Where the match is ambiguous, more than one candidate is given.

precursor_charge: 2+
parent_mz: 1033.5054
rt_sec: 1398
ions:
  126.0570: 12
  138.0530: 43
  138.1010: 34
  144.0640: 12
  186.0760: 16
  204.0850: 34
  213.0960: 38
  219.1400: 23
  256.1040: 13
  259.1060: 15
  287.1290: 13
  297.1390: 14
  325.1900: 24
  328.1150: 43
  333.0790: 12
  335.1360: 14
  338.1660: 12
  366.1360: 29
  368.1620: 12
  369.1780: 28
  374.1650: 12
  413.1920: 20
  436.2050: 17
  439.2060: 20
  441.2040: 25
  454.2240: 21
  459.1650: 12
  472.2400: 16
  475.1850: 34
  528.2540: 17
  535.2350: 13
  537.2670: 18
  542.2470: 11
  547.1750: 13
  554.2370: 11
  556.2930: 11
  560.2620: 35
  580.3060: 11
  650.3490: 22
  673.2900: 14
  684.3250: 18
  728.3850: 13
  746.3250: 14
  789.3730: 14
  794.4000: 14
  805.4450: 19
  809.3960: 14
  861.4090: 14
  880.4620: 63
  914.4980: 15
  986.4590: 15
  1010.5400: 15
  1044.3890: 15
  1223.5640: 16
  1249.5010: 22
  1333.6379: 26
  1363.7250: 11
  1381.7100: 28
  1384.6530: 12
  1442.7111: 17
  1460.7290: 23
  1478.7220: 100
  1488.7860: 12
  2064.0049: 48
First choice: FPDDLPGSNTAAPVQETLHG (confidence 90%)
Chemical formula: C90H136N24O32; Calculated mass: 2064.9752 Da; Intensity explained: 33%; Cleavages seen: 7 of 19; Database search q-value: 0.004; Protein: Tumor necrosis factor receptor superfamily member 5 (CD40, P25942); Position in protein: 238-257; Organism: Homo sapiens; Measured neutral mass: 2064.996 Da; Order not fixed by the main ion series: F1-D4, G7-A12, P13-V14, E16-L18, H19-G20
Fragment assignments:
y(2): 213.0960
int. GSN: 259.1060
int. PVQ: 325.1900
int. PDD: 328.1150
int. SNTA: 374.1650
int. PDDL: 441.2040
int. QETL: 472.2400
b(4): 475.1850
y(5): 556.2930
y(6): 684.3250
y(8): 880.4620
y(14): 1381.7100
y(15)-H2O: 1460.7290
y(15): 1478.7220

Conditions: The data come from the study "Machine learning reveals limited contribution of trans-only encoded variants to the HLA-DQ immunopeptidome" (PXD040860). Material from Homo sapiens was analysed. Sample details: run type: fraction series; strain: IHW09013; material: HLA-homozygous B lymphoblastoid cells; medium: RPMI with 15% fetal bovine serum and sodium pyruvate; extract: HLA-DQ-bound peptides (SPVL3 antibody affinity eluate); fraction: RP-HPLC fraction 21. Proteolytic digestion was not part of the sample preparation. What were the spectra measured on? TripleTOF 5600.